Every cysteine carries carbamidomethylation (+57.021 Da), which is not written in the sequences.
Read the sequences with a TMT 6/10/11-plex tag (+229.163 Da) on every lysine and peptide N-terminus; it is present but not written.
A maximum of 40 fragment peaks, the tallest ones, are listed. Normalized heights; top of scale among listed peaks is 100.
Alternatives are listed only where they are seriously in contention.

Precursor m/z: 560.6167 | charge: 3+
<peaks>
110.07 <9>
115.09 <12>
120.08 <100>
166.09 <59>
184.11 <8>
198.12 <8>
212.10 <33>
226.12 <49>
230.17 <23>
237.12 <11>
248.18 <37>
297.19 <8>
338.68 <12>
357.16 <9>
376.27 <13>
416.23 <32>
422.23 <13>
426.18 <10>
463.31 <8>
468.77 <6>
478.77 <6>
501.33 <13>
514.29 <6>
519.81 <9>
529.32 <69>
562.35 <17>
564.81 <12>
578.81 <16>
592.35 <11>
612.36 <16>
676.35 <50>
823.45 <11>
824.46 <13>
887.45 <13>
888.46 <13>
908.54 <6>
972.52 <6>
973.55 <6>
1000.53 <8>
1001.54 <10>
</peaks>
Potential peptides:
1) GEIM(+15.99)PNIPQMSAF, 0.99
Error: +1.3 ppm; Matched intensity: 68%; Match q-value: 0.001; Protein: Maltose/maltodextrin-binding periplasmic protein (malE, P0AEX9); Residues: 353-365; Protein's organism: Escherichia coli; Measured neutral mass: 1678.828 Da; Cleavage: one end was not made by the enzyme; Stretches of unproven order: G1-E2, P5-N6, P8-S11
Matched peaks:
<peaks>
110.07 <9> (?)
115.09 <12> (?)
120.08 <100> (imm(F))
166.09 <59> (y1)
184.11 <8> (int. PN-CO)
198.12 <8> (int. PQ-CO)
212.10 <33> (int. PN)
226.12 <49> (int. PQ)
230.17 <23> (whole tag)
237.12 <11> (y2)
248.18 <37> (?)
297.19 <8> (?)
338.68 <12> (?)
357.16 <9> (int. PQM)
376.27 <13> (?)
416.23 <32> (b2)
422.23 <13> (?)
426.18 <10> (?)
463.31 <8> (?)
468.77 <6> (?)
478.77 <6> (?)
501.33 <13> (a3)
514.29 <6> (?)
519.81 <9> (?)
529.32 <69> (b3)
562.35 <17> (?)
564.81 <12> (?)
578.81 <16> (?)
592.35 <11> (?)
612.36 <16> (b4-CH4SO)
676.35 <50> (b4)
823.45 <11> (b6-CH4SO)
824.46 <13> (?)
887.45 <13> (b6)
888.46 <13> (b6 isotope)
908.54 <6> (?)
972.52 <6> (?)
973.55 <6> (?)
1000.53 <8> (b7)
1001.54 <10> (?)
</peaks>

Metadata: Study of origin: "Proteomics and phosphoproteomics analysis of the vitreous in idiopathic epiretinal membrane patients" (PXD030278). Sample from Homo sapiens. Experimental condition: material: vitreous humor. Protease for the digest: trypsin. Spectra from Orbitrap Exploris 480, fragmentation method HCD.